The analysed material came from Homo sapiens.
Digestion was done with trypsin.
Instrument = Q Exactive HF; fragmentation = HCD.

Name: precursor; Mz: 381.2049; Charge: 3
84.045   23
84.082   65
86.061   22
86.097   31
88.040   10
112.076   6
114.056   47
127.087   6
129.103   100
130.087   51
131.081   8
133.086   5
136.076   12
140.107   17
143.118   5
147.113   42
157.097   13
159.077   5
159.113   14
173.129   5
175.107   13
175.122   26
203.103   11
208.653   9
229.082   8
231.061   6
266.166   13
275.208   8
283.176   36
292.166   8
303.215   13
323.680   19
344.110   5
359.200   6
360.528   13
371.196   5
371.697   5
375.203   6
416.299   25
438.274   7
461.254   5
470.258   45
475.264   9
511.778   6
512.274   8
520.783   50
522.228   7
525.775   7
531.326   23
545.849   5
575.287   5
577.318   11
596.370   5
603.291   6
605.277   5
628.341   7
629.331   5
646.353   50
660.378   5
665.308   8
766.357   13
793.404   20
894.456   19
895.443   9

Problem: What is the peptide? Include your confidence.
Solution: TTMRDVYKK
Confidence: confident

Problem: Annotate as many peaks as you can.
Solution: 129.103 = y1-H2O, 84.082 = immonium K-NH3, 130.087 = y1-NH3, 520.783 = y8 2+, 470.258 = y7 2+, 147.113 = y1, 175.107 = a2, 136.076 = immonium Y, 203.103 = b2, 88.040 = immonium D, 275.208 = y2, 512.274 = y8-NH3 2+, 438.274 = y3, 511.778 = y8-H2O 2+, 375.203 = precursor-H2O 3+, 461.254 = y7-H2O 2+, 605.277 = b5

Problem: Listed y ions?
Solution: y1, y2, y3, y7 and y8.

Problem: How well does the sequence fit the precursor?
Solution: That is an error of -2.8 ppm, since the calculated m/z is 381.2060.

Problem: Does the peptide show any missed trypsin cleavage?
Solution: Uncut after R4 and K8; total 2.

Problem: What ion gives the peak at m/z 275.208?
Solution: That's y2 at m/z 275.208, in other words the last 2 residues (KK), charge 1+.